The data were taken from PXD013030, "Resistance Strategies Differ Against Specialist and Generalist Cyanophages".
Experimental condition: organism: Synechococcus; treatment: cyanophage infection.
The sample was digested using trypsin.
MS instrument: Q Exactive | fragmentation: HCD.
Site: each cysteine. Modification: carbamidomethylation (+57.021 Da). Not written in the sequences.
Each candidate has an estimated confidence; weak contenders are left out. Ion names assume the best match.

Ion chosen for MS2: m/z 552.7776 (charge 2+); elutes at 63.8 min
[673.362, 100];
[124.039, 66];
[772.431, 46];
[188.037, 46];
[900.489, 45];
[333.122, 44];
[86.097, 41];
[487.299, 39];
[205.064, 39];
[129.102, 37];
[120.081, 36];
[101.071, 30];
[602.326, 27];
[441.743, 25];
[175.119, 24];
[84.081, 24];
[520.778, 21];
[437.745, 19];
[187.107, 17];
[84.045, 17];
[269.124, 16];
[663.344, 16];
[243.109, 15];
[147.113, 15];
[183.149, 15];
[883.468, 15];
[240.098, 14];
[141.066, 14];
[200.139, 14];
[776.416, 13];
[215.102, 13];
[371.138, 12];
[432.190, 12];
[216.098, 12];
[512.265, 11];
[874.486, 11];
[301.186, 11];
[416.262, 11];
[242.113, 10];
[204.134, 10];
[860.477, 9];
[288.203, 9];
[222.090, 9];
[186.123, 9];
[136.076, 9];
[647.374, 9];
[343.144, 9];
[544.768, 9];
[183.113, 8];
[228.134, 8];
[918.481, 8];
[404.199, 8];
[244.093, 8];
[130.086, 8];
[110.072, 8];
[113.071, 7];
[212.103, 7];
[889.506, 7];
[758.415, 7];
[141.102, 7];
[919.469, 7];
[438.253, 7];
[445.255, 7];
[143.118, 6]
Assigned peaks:
- y6+, 673.36
- y7+, 772.43
- y8+, 900.49
- b3+, 333.12
- imm. L/I, 86.10
- y4+, 487.30
- b2+, 205.06
- imm. Q, 101.07
- y5+, 602.33
- y8-H2O++, 441.74
- y1+, 175.12
- precursor-CH4SO++, 520.78
- imm. Q-NH3, 84.05
- b3-CH4SO+, 269.12
- y8-NH3+, 883.47
- b2-CH4SO+, 141.07
- internal-QV-CO, 200.14
- b4+, 432.19
- y3+, 416.26
- y2+, 288.20
- internal-QV, 228.13
- a4+, 404.20
Sequences that fit: {"GM(ox)QVADAQLR": 0.99}
Modifications: oxidation on M2 | Calculated mass: 1103.5393 Da | Explained intensity: 51% | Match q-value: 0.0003